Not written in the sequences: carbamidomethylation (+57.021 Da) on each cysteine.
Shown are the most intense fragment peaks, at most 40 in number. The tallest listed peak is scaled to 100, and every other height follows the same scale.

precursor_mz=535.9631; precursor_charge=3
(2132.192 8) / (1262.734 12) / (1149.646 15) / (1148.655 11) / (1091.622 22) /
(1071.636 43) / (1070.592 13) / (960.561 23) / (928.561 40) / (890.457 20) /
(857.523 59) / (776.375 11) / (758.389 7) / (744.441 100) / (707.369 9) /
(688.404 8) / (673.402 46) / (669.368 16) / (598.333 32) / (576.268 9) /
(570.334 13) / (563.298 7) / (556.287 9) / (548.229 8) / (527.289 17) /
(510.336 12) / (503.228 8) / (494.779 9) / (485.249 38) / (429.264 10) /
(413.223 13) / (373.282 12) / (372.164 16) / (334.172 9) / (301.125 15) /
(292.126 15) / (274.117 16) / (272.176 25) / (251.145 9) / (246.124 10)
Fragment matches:
246.124: int. SW-CO
274.117: int. SW
292.126: int. GYA
372.164: int. AYH
373.282: y3
429.264: y7++
485.249: int. IAYH
510.336: y4
673.402: y5
744.441: y6
857.523: y7
928.561: y8
1091.622: y9
1148.655: y10
Sequence: ASWIGYAIAYHLLK (prob. 0.99)
PTMs: none; Elemental formula: C79H116N18O18; Calculated monoisotopic mass: 1604.8715 Da; Precursor error: -2.5 ppm; Bond coverage: 8 of 13; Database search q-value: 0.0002; Species: Mus musculus; Precursor neutral mass: 1604.867 Da; Order not fixed by the main ion series: A1-I4, L12-K14

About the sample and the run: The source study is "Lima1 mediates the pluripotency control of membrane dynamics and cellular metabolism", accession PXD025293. Sample source (organism): Mus musculus. Recorded for this sample: treatment: proximity-dependent biotinylation of Lima1 interactors; extract: anti-biotin antibody enrichment of biotinylated peptides. The proteins had been digested by trypsin. Instrument used: timsTOF Pro. Fragments with a clear isotope pattern were recalculated as singly charged ions.